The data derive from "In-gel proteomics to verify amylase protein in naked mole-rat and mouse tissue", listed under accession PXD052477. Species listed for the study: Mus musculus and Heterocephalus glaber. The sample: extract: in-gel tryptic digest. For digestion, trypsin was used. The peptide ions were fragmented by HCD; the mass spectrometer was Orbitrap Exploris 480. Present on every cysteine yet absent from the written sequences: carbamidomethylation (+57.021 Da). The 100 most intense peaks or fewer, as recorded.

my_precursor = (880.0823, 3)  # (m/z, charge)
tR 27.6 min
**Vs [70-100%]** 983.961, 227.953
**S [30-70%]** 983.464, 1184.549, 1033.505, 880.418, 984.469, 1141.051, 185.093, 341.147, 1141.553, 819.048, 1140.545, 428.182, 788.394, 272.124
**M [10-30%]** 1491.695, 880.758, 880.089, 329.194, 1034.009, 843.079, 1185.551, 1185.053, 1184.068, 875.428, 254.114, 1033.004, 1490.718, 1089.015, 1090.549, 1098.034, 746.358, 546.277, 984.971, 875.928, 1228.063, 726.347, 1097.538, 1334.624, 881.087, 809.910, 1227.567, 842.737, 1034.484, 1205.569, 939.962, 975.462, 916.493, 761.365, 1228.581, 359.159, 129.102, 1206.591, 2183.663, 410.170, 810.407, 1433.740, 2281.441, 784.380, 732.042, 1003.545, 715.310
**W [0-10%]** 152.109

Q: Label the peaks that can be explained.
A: 329.194 (y3+); 788.394 (y7+); 916.493 (y8+); 1090.549 (y10+); 1334.624 (y12+); 1490.718 (y14+); 809.910 (y15++); 875.428 (y16++); 939.962 (y17++); 983.464 (y18++); 1033.004 (y19++); 1140.545 (y21++); 1184.068 (y22++); 1227.567 (y23++); 185.093 (b2+); 272.124 (b3+); 359.159 (b4+); 1205.569 (b12+); 254.114 (b3-H2O+); 341.147 (b4-H2O+); 428.182 (b5-H2O+); 880.089 (p+++); 810.407 (y15++ 13C); 875.928 (y16++ 13C); 880.418 (p+++ 13C); 880.758 (p+++ 13C2); 881.087 (p+++ 13C3); 983.961 (y18++ 13C); 984.469 (y18++ 13C2); 984.971 (y18++ 13C3); 1033.505 (y19++ 13C); 1034.009 (y19++ 13C2); 1141.051 (y21++ 13C); 1141.553 (y21++ 13C2); 1228.063 (y23++ 13C)

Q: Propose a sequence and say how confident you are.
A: (ac)-AASSSQVSEMKGVEDSSKTQTEGPR
ID confidence: almost certain
Lower-ranked matches: none

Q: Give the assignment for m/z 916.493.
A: Identity of m/z 916.493: y8+ - the last 8 residues (KTQTEGPR), charge 1+.

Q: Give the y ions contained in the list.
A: y3, y7, y8, y10, y12, y14, y15, y16, y17, y18, y19, y21, y22 and y23.

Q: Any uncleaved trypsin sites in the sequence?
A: 2; cleavage was missed after K11 and K18.